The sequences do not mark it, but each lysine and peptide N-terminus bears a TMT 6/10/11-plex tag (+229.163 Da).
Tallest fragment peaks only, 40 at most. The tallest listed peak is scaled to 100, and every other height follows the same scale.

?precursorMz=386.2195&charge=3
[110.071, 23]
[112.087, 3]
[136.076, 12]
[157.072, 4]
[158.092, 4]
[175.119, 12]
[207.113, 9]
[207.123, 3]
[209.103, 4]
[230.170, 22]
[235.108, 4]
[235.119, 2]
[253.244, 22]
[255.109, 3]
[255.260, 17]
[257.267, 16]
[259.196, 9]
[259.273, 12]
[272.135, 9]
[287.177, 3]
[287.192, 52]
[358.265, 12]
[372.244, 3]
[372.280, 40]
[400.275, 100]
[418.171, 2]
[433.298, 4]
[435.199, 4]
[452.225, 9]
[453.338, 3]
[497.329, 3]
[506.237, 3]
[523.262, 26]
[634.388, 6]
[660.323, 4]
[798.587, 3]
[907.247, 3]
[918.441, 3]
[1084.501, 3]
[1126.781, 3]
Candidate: GLPHAYNR
How sure: 99%
Chemical formula: C49[13C]4H82N15[15N]O13
Mass error: +1.3 ppm
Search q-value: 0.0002
Stretches of unproven order: Y6-N7
Labelled peaks:
[110.071, 23] <Imm-H>
[112.087, 3] <Imm-R-17>
[136.076, 12] <Imm-Y>
[157.072, 4] <none>
[158.092, 4] <y1-17>
[175.119, 12] <y1>
[207.113, 9] <AY-28 internal>
[207.123, 3] <PH-28 internal>
[209.103, 4] <HA internal>
[230.170, 22] <intact tag>
[235.108, 4] <AY internal>
[235.119, 2] <PH internal>
[253.244, 22] <none>
[255.109, 3] <none>
[255.260, 17] <none>
[257.267, 16] <none>
[259.196, 9] <a1>
[259.273, 12] <none>
[272.135, 9] <y2-17>
[287.177, 3] <none>
[287.192, 52] <b1>
[358.265, 12] <none>
[372.244, 3] <none>
[372.280, 40] <a2>
[400.275, 100] <b2>
[418.171, 2] <none>
[433.298, 4] <none>
[435.199, 4] <y3-17>
[452.225, 9] <y3>
[453.338, 3] <none>
[497.329, 3] <b3>
[506.237, 3] <y4-17>
[523.262, 26] <y4>
[634.388, 6] <b4>
[660.323, 4] <y5>
[798.587, 3] <none>
[907.247, 3] <none>
[918.441, 3] <none>
[1084.501, 3] <none>
[1126.781, 3] <none>

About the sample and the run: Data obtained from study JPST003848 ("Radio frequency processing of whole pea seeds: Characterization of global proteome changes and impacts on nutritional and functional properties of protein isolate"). Source organism: Lathyrus oleraceus subsp. oleraceus. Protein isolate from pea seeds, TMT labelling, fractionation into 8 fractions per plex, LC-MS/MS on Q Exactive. The sample: material: seed protein isolate. Enzyme: trypsin. The instrument in this experiment was Q Exactive.